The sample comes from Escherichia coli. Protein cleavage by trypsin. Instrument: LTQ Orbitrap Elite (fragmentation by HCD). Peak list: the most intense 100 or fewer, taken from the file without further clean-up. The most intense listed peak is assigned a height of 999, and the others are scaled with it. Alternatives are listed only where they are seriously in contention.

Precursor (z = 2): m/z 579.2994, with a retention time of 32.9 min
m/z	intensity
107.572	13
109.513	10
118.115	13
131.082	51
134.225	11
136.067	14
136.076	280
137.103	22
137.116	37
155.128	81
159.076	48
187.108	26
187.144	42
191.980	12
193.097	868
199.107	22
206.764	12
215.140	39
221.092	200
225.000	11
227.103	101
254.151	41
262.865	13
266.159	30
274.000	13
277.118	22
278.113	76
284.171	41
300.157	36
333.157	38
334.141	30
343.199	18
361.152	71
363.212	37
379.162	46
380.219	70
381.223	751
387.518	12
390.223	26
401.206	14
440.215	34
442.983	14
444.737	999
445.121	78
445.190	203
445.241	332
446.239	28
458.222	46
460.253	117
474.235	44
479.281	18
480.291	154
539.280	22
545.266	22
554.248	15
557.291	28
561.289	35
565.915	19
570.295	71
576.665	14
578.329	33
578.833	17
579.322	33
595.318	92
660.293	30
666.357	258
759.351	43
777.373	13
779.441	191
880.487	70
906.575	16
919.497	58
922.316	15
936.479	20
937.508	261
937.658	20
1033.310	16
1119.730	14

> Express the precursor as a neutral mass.
A neutral mass of 1156.584 Da follows from (m/z − 1.00728) × 2.

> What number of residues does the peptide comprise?
Its length is 11 residues.

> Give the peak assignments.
{"155.13": "y1+ +K(+8)", "284.17": "y2+ +E", "381.22": "y3+ +P", "480.29": "y4+ +V", "595.32": "y5+ +D", "666.36": "y6+ +A", "779.44": "y7+ +L", "390.22": "y7++", "880.49": "y8+ +T", "937.51": "y9+ +G", "221.09": "b2+ +GY", "278.11": "b3+ +G", "379.16": "b4+ +T", "777.37": "b8+", "137.12": "y1-H2O+", "266.16": "y2-H2O+", "363.21": "y3-H2O+", "919.50": "y9-H2O+", "460.25": "y9-H2O++", "361.15": "b4-H2O+", "474.24": "b5-H2O+", "660.29": "b7-H2O+", "193.10": "a2+", "570.30": "prec-H2O++", "131.08": "int. GT-CO", "159.08": "int. GT", "187.14": "int. TL-CO", "199.11": "int. PE-CO", "215.14": "int. TL", "227.10": "int. PE", "300.16": "int. LAD", "343.20": "int. GTLA", "401.21": "int. TLAD", "136.08": "immonium Y"}

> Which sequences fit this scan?
GYGTLADVPEK(+8)
Certainty: 0.99